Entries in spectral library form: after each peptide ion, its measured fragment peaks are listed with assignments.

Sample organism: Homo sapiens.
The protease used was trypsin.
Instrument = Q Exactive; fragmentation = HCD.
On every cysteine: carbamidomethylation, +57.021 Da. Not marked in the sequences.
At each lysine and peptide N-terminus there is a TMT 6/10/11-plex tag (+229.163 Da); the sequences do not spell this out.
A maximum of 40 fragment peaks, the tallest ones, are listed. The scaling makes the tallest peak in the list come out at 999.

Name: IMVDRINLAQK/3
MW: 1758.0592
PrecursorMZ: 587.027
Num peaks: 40
120.081 65
188.160 71
228.135 70 int(IN)
230.170 999 tag ion
248.180 141
255.109 100
315.259 144 a1
343.254 243 b1
376.275 392 y1
474.295 232 b2
487.309 59 y2-NH3
504.334 257 y2
536.310 62 b7++
536.346 215 y7++
573.364 159 b3
575.372 345 y3
597.794 87
688.391 260 b4
688.456 88 y4
692.900 57
701.405 66
701.909 112
708.914 164 y10++
765.456 119
792.960 100
793.463 148
800.974 197
801.473 316
801.974 621
802.476 698
827.466 263 b5-NH3
915.572 83
916.575 96
940.551 58 b6-NH3
1054.590 73 b7-NH3
1245.685 75
1260.690 60
1442.817 86
1443.817 98
1446.814 166
Confidence: 99%